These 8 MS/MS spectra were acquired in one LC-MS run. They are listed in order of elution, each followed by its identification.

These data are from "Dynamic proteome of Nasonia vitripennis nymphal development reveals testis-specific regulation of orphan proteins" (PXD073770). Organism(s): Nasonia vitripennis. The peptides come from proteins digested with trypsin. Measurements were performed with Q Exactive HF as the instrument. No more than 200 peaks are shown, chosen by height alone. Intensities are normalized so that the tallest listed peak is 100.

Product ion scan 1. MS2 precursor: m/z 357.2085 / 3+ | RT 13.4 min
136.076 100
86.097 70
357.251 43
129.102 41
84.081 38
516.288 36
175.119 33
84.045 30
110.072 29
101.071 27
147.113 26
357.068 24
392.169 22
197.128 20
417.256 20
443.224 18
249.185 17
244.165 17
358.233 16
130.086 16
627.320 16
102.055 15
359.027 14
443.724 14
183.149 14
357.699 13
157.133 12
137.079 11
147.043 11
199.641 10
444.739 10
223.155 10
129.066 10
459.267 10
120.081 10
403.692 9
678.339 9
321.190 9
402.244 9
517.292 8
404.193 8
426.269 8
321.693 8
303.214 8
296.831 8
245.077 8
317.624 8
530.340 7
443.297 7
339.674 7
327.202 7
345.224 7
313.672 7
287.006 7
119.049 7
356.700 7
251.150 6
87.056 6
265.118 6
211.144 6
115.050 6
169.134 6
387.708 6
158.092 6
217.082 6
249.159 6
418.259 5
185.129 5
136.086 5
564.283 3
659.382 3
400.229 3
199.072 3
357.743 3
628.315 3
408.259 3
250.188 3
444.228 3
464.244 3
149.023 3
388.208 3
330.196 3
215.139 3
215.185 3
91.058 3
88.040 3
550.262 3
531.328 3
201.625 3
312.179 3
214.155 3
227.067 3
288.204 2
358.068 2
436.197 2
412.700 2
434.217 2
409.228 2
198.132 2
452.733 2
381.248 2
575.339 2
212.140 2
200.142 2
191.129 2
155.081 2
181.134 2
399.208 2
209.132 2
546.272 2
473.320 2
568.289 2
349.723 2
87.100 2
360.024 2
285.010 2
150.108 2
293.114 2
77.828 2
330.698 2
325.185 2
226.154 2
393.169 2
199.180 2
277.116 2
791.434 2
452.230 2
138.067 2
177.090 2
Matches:
  KTPVQGGGGLR	very high
Modifications: none
Theoretical neutral mass: 1068.6040 Da
Protein match: Colicin E3-like ribonuclease domain-containing protein (A0A7M7QIC8)
Labelled peaks: 86.097 Imm-L/I, 84.081 Imm-K-NH3, 516.288 y(6), 175.119 y(1), 84.045 Imm-Q-NH3, 101.071 Imm-Q, 627.320 y(7)-NH3, 459.267 y(5), 402.244 y(4), 517.292 y(6) isotope, 426.269 b(4), 327.202 b(3), 345.224 y(3), 158.092 y(1)-NH3, 408.259 b(4)-H2O, 201.625 y(4)++, 288.204 y(2), 212.140 b(2)-H2O, 87.100 Imm-L/I isotope, 325.185 int(PVQ)

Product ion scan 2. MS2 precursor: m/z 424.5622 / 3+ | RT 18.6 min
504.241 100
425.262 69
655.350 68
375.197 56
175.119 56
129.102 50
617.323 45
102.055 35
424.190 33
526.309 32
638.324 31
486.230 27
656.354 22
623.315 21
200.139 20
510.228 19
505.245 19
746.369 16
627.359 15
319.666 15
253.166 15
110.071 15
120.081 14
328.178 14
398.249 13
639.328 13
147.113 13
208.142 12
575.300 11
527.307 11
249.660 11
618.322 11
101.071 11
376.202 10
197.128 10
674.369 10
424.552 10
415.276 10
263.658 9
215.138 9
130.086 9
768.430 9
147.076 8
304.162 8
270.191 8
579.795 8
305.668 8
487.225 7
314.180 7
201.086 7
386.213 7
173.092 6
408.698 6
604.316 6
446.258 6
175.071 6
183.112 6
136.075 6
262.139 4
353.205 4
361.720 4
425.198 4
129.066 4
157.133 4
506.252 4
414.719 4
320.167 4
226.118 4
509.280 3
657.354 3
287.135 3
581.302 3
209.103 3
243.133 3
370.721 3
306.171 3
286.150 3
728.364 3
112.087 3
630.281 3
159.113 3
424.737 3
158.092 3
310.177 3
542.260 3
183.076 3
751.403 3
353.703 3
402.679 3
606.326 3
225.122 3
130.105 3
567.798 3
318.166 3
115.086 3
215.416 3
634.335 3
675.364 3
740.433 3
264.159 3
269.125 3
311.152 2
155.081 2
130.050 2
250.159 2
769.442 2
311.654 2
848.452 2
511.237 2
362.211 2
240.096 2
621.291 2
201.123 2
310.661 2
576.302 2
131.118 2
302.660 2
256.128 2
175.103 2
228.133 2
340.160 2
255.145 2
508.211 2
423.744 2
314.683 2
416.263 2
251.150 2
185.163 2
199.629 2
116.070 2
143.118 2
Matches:
  LRQQELEAER	very high
Modifications: none
Theoretical neutral mass: 1270.6630 Da
Protein match: Uncharacterized protein (A0A7M6UDT2)
Labelled peaks: 504.241 y(4), 655.350 b(5), 375.197 y(3), 175.119 y(1), 617.323 y(5), 102.055 Imm-E, 526.309 b(4), 638.324 b(5)-NH3, 486.230 y(4)-H2O, 656.354 b(5) isotope, 505.245 y(4) isotope, 746.369 y(6), 627.359 a(5), 319.666 b(5)-NH3++, 253.166 b(2)-NH3, 328.178 b(5)++, 398.249 b(3), 639.328 b(5)-NH3 isotope, 618.322 y(5) isotope, 101.071 Imm-Q, 376.202 y(3) isotope, 263.658 b(4)++, 215.138 int(EL-CO), 768.430 b(6), 304.162 y(2), 270.191 b(2), 579.795 y(9)++, 201.086 int(EA), 173.092 int(EA-CO), 506.252 y(4) 2nd isotope, 320.167 b(5)-NH3++ isotope, 509.280 b(4)-NH3, 657.354 b(5) 2nd isotope, 287.135 y(2)-NH3, 243.133 int(EL), 286.150 y(2)-H2O, 112.087 Imm-R-NH3, 158.092 y(1)-NH3, 183.076 int(EA-H2O), 751.403 b(6)-NH3, 225.122 int(EL-H2O), 264.159 b(4)++ isotope, 255.145 b(4)-NH3++, 199.629 b(3)++

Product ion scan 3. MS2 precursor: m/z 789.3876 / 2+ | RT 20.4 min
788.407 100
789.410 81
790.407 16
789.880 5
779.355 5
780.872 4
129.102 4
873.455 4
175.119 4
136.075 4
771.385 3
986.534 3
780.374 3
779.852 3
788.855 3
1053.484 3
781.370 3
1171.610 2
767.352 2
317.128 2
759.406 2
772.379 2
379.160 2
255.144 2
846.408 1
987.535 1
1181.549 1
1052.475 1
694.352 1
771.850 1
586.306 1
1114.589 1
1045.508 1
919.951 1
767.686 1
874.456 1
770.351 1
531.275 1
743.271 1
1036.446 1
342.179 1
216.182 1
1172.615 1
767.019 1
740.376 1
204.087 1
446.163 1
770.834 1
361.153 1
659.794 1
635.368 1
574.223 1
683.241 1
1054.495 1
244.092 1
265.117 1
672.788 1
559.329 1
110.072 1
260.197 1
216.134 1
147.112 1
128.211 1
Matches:
  EGGYGQLNAEQQKR	very high
Modifications: none
Theoretical neutral mass: 1576.7594 Da
Labelled peaks: 780.872 prec-NH3++, 873.455 y(7), 175.119 y(1), 136.075 Imm-Y, 986.534 y(8), 780.374 prec-H2O++, 781.370 prec-NH3++ isotope, 1171.610 y(10), 759.406 y(6), 987.535 y(8) isotope, 586.306 y(10)++, 1114.589 y(9), 874.456 y(7) isotope, 1172.615 y(10) isotope, 446.163 b(5)-H2O, 574.223 b(6)-H2O, 244.092 b(3), 559.329 y(4)

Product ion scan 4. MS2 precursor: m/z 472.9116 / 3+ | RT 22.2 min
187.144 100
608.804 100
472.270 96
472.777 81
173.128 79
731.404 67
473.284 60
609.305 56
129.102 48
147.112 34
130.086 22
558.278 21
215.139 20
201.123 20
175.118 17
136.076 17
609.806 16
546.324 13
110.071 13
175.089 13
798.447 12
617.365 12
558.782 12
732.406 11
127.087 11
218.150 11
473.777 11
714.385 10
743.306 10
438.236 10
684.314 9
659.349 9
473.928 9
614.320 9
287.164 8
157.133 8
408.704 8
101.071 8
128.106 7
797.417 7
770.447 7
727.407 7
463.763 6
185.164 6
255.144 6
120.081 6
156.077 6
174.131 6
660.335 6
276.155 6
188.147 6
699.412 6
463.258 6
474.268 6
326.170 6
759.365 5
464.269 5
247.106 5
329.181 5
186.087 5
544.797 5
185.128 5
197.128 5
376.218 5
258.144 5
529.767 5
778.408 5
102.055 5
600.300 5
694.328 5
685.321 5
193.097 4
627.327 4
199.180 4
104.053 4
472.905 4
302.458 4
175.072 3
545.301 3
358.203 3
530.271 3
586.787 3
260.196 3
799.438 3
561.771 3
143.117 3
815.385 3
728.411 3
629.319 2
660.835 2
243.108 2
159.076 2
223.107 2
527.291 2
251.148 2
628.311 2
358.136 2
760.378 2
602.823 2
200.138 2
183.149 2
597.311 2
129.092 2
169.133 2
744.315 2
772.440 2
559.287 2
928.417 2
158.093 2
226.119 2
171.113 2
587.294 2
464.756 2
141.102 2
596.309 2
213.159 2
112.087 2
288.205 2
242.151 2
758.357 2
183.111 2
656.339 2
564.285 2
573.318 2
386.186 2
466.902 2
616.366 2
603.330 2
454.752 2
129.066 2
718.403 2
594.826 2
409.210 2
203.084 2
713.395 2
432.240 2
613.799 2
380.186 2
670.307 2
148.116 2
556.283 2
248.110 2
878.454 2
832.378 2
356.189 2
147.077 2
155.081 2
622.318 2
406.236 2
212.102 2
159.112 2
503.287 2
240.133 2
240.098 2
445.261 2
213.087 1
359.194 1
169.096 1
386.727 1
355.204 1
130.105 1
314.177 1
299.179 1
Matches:
  SITGLEQDQNRR	very high
Modifications: none
Theoretical neutral mass: 1415.7117 Da
Protein match: Zinc finger protein ZPR1 (100115924, A0A7M7LRH4)
Labelled peaks: 608.804 y(10)++, 173.128 a(2), 609.305 y(10)++ isotope, 558.278 y(9)++, 201.123 b(2), 175.118 y(1), 609.806 y(10)++ 2nd isotope, 558.782 y(9)++ isotope, 287.164 y(4)++, 408.704 y(6)++, 101.071 Imm-Q, 174.131 a(2) isotope, 529.767 y(8)++, 102.055 Imm-E, 530.271 y(8)++ isotope, 358.136 int(DQN), 559.287 y(9)++ 2nd isotope, 928.417 y(7)-NH3, 158.093 y(1)-NH3, 112.087 Imm-R-NH3, 183.111 b(2)-H2O, 656.339 y(11)-H2O++, 573.318 y(4), 466.902 prec-H2O+++, 409.210 y(6)++ isotope, 445.261 y(3), 359.194 b(4)
Likely also present: TINAGIQTK (2+), giving 147.112 y(1), 215.139 b(2), 329.181 b(3), 376.218 y(3), 546.324 y(5), 731.404 y(7)

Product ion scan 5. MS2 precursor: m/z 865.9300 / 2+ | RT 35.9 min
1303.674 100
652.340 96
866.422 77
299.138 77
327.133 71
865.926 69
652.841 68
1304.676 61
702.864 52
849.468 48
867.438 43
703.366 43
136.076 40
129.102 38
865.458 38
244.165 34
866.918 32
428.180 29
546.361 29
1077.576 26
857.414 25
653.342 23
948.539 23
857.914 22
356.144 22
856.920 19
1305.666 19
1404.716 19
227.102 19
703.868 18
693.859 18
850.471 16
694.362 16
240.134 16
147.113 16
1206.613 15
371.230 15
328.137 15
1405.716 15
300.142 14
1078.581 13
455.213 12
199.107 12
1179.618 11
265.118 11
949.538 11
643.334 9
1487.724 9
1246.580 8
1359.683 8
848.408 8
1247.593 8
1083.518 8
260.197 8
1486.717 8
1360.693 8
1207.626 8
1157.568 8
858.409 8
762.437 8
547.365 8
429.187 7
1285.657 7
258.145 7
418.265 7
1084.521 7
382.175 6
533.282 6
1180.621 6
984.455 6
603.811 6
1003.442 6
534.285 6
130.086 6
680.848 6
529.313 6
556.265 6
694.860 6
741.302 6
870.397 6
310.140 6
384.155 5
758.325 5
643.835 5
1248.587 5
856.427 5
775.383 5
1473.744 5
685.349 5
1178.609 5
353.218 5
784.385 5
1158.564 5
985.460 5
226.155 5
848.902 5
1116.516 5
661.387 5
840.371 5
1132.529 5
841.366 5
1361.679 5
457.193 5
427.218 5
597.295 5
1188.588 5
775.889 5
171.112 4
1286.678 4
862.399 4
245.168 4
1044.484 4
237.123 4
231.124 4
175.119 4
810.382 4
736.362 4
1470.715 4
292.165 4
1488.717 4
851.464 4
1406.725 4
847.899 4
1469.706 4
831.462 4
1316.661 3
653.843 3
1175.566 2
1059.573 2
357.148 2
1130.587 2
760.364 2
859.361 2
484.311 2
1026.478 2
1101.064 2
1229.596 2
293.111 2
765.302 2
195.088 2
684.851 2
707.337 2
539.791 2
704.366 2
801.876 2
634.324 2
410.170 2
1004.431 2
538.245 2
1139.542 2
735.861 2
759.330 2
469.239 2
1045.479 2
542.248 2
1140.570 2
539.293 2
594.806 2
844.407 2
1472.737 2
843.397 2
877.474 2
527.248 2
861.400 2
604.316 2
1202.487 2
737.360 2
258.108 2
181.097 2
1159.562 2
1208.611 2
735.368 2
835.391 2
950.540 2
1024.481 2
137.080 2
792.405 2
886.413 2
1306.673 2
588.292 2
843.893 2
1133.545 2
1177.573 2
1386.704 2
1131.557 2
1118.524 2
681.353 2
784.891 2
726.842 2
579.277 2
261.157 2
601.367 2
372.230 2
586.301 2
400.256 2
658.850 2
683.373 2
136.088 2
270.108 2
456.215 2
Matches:
  YYTPEEVSTDKGTIK	very high
Modifications: none
Theoretical neutral mass: 1729.8410 Da
Protein match: Proteasome subunit alpha type (100116414, A0A7M7LJ13)
Labelled peaks: 1303.674 y(12), 652.340 y(12)++, 866.422 prec++ isotope, 299.138 a(2), 327.133 b(2), 865.926 prec++, 652.841 y(12)++ isotope, 1304.676 y(12) isotope, 702.864 y(13)++, 849.468 y(8), 703.366 y(13)++ isotope, 136.076 Imm-Y, 129.102 y(1)-H2O, 866.918 prec++ 2nd isotope, 428.180 b(3), 546.361 y(5), 1077.576 y(10), 857.414 prec-NH3++, 653.342 y(12)++ 2nd isotope, 948.539 y(9), 857.914 prec-NH3++ isotope, 356.144 int(PEE), 856.920 prec-H2O++, 1404.716 y(13), 227.102 int(PE), 703.868 y(13)++ 2nd isotope, 693.859 y(13)-H2O++, 850.471 y(8) isotope, 694.362 y(13)-H2O++ isotope, 147.113 y(1), 1206.613 y(11), 328.137 b(2) isotope, 1405.716 y(13) isotope, 300.142 a(2) isotope, 1078.581 y(10) isotope, 455.213 int(PEEV), 199.107 int(TP), 265.118 int(YT), 949.538 y(9) isotope, 643.334 y(12)-H2O++, 260.197 y(2), 1207.626 y(11) isotope, 858.409 prec-NH3++ 2nd isotope, 762.437 y(7), 547.365 y(5) isotope, 429.187 b(3) isotope, 1285.657 y(12)-H2O, 418.265 y(4), 603.811 y(11)++, 130.086 y(1)-NH3, 694.860 y(13)-H2O++ 2nd isotope, 643.835 y(12)-H2O++ isotope, 775.383 y(14)-H2O++, 661.387 y(6), 457.193 int(TPEE), 775.889 y(14)-H2O++ isotope, 171.112 int(TP-CO), 237.123 int(YT-CO), 1406.725 y(13) 2nd isotope, 831.462 y(8)-H2O, 653.843 y(12)++ 3rd isotope, 1059.573 y(10)-H2O, 357.148 int(PEE) isotope, 765.302 b(6)-H2O, 539.791 y(10)++ isotope, 704.366 y(13)++ 3rd isotope, 410.170 b(3)-H2O, 542.248 int(PEEVS), 539.293 y(10)++, 594.806 y(11)-H2O++, 604.316 y(11)++ isotope, 181.097 int(TP-H2O), 950.540 y(9) 2nd isotope, 137.080 Imm-Y isotope, 1386.704 y(13)-H2O, 400.256 y(4)-H2O, 456.215 int(PEEV) isotope

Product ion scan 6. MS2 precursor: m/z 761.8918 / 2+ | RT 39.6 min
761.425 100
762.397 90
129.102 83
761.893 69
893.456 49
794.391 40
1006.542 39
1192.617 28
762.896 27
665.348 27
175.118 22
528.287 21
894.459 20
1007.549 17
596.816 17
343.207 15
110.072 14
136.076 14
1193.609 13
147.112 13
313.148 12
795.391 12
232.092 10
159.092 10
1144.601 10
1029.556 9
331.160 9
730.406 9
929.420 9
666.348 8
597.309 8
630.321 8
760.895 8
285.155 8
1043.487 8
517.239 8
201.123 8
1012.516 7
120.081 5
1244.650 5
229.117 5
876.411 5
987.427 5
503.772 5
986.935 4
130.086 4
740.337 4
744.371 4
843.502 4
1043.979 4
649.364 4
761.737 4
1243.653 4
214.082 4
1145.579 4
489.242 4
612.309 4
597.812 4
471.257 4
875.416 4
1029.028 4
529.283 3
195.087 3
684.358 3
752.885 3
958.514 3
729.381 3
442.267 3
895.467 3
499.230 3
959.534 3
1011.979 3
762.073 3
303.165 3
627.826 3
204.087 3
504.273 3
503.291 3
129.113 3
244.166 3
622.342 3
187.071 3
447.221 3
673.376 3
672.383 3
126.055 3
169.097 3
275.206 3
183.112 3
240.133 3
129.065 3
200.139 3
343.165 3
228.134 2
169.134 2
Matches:
  SGSVWLVEHGQPAR	very high
Modifications: none
Theoretical neutral mass: 1521.7688 Da
Protein match: 15-hydroxyprostaglandin dehydrogenase [NAD(+)] (100122548, A0A7M7H9I1)
Labelled peaks: 762.397 prec++ isotope, 761.893 prec++, 893.456 y(8), 794.391 y(7), 1006.542 y(9), 1192.617 y(10), 762.896 prec++ 2nd isotope, 665.348 y(6), 175.118 y(1), 528.287 y(5), 894.459 y(8) isotope, 1007.549 y(9) isotope, 596.816 y(10)++, 343.207 y(3), 110.072 Imm-H, 313.148 b(4)-H2O, 795.391 y(7) isotope, 232.092 b(3), 159.092 Imm-W, 331.160 b(4), 666.348 y(6) isotope, 630.321 b(6), 517.239 b(5), 201.123 int(VE-CO), 229.117 int(VE), 503.772 y(9)++, 214.082 b(3)-H2O, 489.242 b(9)-H2O++, 612.309 b(6)-H2O, 195.087 int(HG), 752.885 prec-H2O++, 895.467 y(8) 2nd isotope, 499.230 b(5)-H2O, 303.165 a(4), 504.273 y(9)++ isotope, 129.113 Imm-R, 169.097 int(PA)

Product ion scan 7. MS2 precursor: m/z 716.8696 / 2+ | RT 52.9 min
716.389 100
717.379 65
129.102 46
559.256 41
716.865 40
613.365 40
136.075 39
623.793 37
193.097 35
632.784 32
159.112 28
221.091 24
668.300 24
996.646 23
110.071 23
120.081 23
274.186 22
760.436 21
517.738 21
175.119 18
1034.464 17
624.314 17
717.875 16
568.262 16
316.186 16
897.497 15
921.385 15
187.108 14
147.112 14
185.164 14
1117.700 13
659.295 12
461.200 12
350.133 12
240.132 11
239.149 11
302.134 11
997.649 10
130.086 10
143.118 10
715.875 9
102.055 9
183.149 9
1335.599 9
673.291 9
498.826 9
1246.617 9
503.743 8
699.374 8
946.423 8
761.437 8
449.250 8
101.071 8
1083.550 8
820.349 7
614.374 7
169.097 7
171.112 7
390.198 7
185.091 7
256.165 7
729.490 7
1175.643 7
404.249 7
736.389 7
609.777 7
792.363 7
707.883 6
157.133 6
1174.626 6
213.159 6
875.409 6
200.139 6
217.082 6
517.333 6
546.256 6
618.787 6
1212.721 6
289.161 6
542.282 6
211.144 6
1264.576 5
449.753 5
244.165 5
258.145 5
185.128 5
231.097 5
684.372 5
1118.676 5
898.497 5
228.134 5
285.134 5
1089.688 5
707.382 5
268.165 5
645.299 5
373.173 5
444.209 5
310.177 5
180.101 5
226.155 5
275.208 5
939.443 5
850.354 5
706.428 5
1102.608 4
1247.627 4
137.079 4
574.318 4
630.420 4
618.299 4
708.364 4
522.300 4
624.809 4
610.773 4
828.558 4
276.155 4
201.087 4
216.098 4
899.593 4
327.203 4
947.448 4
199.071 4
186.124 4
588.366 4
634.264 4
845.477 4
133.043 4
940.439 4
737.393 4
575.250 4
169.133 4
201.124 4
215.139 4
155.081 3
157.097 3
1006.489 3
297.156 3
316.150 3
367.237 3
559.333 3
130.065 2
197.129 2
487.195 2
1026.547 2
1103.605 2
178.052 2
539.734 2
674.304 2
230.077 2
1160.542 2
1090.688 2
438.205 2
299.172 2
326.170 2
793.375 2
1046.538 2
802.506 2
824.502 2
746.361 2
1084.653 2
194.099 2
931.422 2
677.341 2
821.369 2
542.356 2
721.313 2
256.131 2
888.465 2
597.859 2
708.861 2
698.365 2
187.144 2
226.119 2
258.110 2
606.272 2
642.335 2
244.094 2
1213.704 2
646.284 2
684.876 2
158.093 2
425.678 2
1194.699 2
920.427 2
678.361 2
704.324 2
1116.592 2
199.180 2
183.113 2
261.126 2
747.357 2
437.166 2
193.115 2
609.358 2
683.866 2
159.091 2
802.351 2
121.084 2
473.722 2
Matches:
  SVYGEHFPIEVR	high
Modifications: none
Theoretical neutral mass: 1431.7147 Da
Protein match: Signal transducer and activator of transcription (100121885, A0A7M7QWY5)
Labelled peaks: 716.865 prec++, 613.365 y(5), 136.075 Imm-Y, 159.112 a(2), 110.071 Imm-H, 120.081 Imm-F, 274.186 y(2), 760.436 y(6), 175.119 y(1), 897.497 y(7), 187.108 b(2), 350.133 int(YGE), 102.055 Imm-E, 673.291 b(6), 1246.617 y(10), 761.437 y(6) isotope, 449.250 y(7)++, 1083.550 y(9), 614.374 y(5) isotope, 169.097 b(2)-H2O, 542.282 y(9)++, 449.753 y(7)++ isotope, 898.497 y(7) isotope, 645.299 a(6), 1247.627 y(10) isotope, 137.079 Imm-Y isotope, 487.195 int(YGEH), 158.093 y(1)-NH3, 802.351 b(7)-H2O, 121.084 Imm-F isotope

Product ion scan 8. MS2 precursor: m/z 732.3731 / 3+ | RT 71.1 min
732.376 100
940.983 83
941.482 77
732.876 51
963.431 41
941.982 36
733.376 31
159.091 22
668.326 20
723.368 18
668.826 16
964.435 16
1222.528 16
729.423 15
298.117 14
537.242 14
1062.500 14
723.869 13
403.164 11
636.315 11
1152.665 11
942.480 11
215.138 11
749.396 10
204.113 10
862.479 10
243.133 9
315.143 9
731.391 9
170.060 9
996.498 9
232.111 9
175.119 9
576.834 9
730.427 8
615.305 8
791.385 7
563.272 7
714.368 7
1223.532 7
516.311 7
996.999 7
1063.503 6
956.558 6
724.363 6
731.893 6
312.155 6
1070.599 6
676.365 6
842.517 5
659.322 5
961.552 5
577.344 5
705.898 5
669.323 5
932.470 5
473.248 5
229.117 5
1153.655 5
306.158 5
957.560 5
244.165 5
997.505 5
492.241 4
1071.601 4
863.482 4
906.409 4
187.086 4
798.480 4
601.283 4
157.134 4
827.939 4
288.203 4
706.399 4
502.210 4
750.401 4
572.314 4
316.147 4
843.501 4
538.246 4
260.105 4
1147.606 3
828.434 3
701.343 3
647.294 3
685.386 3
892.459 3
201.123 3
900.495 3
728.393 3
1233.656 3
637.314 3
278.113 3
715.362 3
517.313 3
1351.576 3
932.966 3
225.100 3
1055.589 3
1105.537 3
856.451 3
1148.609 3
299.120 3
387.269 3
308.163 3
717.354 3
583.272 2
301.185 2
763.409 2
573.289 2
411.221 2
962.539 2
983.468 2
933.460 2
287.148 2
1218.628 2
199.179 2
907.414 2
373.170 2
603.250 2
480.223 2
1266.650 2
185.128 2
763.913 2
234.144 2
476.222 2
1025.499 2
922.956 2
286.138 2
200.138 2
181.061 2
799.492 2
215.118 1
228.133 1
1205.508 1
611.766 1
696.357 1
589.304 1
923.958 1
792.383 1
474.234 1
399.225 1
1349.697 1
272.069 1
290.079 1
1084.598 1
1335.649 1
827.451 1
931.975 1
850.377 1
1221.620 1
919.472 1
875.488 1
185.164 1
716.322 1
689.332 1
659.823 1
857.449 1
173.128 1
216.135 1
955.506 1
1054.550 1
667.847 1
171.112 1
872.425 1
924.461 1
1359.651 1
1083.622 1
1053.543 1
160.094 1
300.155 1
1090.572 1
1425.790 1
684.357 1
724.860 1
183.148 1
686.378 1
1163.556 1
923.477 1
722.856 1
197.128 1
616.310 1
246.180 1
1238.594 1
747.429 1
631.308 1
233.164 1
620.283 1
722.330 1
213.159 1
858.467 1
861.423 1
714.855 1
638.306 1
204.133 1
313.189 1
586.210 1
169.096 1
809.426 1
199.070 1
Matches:
  WQPEEDRLWVQLPTNQR	very high
Modifications: none
Theoretical neutral mass: 2194.0919 Da
Protein match: Laminin subunit beta-2 (100123956, A0A7M7H7N2)
Labelled peaks: 940.983 y(15)++, 941.482 y(15)++ isotope, 941.982 y(15)++ 2nd isotope, 159.091 Imm-W, 298.117 b(2)-NH3, 942.480 y(15)++ 3rd isotope, 315.143 b(2), 996.498 y(16)-NH3++, 175.119 y(1), 996.999 y(16)-NH3++ isotope, 705.898 y(11)++, 932.470 y(15)-NH3++, 997.505 y(16)-NH3++ 2nd isotope, 827.939 y(13)++, 706.399 y(11)++ isotope, 828.434 y(13)++ isotope, 892.459 y(14)++, 728.393 y(6), 932.966 y(15)-NH3++ isotope, 856.451 y(7), 299.120 b(2)-NH3 isotope, 308.163 y(5)++, 763.409 y(12)++, 933.460 y(15)-NH3++ 2nd isotope, 287.148 a(2), 763.913 y(12)++ isotope, 931.975 y(15)-H2O++, 857.449 y(7) isotope, 160.094 Imm-W isotope
Likely also present: SDIGEVLLVGGM[Oxidation]TR (2+), giving 316.147 b(3), 373.170 b(4), 480.223 y(4), 502.210 b(5), 537.242 y(5), 601.283 b(6), 636.315 y(6), 714.368 b(7), 749.396 y(7), 827.451 b(8), 862.479 y(8), 1147.606 y(11)